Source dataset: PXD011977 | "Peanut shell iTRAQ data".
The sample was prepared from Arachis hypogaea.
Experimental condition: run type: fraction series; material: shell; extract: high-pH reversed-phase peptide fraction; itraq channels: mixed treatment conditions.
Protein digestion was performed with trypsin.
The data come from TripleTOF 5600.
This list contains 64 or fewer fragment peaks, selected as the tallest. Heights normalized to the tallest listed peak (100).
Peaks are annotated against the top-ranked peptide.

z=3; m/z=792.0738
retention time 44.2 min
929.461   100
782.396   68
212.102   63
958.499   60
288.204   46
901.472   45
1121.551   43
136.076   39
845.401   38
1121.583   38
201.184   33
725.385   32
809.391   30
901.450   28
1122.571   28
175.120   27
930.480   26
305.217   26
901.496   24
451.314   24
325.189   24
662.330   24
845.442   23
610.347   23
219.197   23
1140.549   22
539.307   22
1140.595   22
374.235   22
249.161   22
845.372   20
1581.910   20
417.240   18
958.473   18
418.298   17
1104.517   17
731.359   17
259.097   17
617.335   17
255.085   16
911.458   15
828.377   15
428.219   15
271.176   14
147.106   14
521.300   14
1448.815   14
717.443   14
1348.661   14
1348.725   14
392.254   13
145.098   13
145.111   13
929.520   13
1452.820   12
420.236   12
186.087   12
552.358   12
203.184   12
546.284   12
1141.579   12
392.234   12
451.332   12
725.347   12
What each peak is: 175.12 [y1 +R] | 288.20 [y2 +L] | 417.24 [y3 +E] | 546.28 [y4 +E] | 617.34 [y5 +A] | 731.36 [y6 +N] | 845.40 [y7 +N] | 958.50 [y8 +I] | 1121.55 [y9 +Y] | 1348.66 [y11 +NI] | 539.31 [b2 +[+304.2054]-SF] | 610.35 [b3 +A] | 725.39 [b4 +D] | 782.40 [b5 +G] | 929.46 [b6 +F] | 1140.55 [b8 +PN] | 271.18 [y2-NH3] | 828.38 [y7-NH3] | 1104.52 [y9-NH3] | 521.30 [b2-H2O] | 911.46 [b6-H2O] | 1122.57 [b8-H2O] | 901.47 [a6] | 186.09 [internal NA] | 212.10 [internal PN] | 136.08 [imm Y]
Putative peptide: [+304.2054]-SFADGFPNIYINNAEELR 0.99
Modified residues: an iTRAQ 8-plex tag on the N-terminus
Chemical formula: C100[13C]7H160N27[15N]O33
Calculated monoisotopic mass: 2373.1908 Da
Bonds covered: 16 of 17
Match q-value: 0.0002
Measured neutral mass: 2373.200 Da
Order not fixed by the main ion series: S1-F2